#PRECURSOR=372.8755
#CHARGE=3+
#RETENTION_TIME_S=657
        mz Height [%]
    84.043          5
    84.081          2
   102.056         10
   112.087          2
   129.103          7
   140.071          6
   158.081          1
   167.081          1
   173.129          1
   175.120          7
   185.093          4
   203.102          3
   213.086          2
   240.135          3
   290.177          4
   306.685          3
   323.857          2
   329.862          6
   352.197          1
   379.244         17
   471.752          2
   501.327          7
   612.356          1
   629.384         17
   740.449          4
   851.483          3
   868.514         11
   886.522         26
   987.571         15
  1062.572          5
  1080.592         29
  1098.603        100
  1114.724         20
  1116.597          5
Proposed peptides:
1. ETEKQAVRR	99%
PTMs: none | Molecular formula: C45H81N17O16 | Mass error: -0.0 ppm | Explained intensity: 42% | Backbone bonds with an ion: 6 of 8 | Protein's organism: Homo sapiens | Measured neutral mass: 1115.605 Da | Order not fixed by the main ion series: A6-R8
Ion assignments: 886.522 -> y7 | 379.244 -> y6++ | 629.384 -> y5 | 987.571 -> y8 | 868.514 -> y7-H2O | 102.056 -> a1 | 175.120 -> y1 | 501.327 -> y4 | 329.862 -> y8+++ | 84.043 -> imm E-H2O | 740.449 -> y6-NH3 | 306.685 -> y5-NH3++ | 203.102 -> a2 | 471.752 -> b8++ | 112.087 -> imm R-NH3 | 213.086 -> b2-H2O | 84.081 -> imm K-NH3 | 612.356 -> y5-NH3

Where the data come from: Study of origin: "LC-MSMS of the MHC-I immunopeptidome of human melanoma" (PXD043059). The sample was sourced from Homo sapiens. Experimental condition: extract: MHC class I immunoprecipitated peptides. No enzymatic digestion preceded the measurement of these peptides. MS/MS acquired on orbitrap.